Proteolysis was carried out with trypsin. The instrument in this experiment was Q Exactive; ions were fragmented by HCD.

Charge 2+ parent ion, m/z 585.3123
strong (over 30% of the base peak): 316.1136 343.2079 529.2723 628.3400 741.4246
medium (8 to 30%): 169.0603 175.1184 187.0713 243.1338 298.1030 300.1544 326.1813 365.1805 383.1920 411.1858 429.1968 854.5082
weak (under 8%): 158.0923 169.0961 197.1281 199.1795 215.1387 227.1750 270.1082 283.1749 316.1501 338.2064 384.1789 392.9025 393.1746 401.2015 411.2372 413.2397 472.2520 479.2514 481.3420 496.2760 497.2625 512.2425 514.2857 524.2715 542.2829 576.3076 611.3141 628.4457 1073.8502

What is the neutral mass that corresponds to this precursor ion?
1168.610 Da, from (m/z − 1.00728) × 2.

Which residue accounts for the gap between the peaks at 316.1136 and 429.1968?
A difference of 113.0832 is observed; it matches leucine or isoleucine (L/I), residue mass 113.0841.

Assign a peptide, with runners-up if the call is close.
EGELLVGEPAR
ID confidence: 0.99

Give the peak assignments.
158.0923 → y1-NH3
169.0603 → b2-H2O
169.0961 → internal PA
175.1184 → y1
187.0713 → b2
199.1795 → internal LL-CO
215.1387 → internal EL-CO
227.1750 → internal LL
243.1338 → internal EL
298.1030 → b3-H2O
300.1544 → internal GEL
316.1136 → b3
326.1813 → y3-NH3
343.2079 → y3
383.1920 → internal VGEP
401.2015 → a4
411.1858 → b4-H2O
413.2397 → internal GELL
429.1968 → b4
472.2520 → y4
512.2425 → y5-NH3
514.2857 → a5
524.2715 → b5-H2O
529.2723 → y5
542.2829 → b5
576.3076 → parent-H2O++
611.3141 → y6-NH3
628.3400 → y6
741.4246 → y7
854.5082 → y8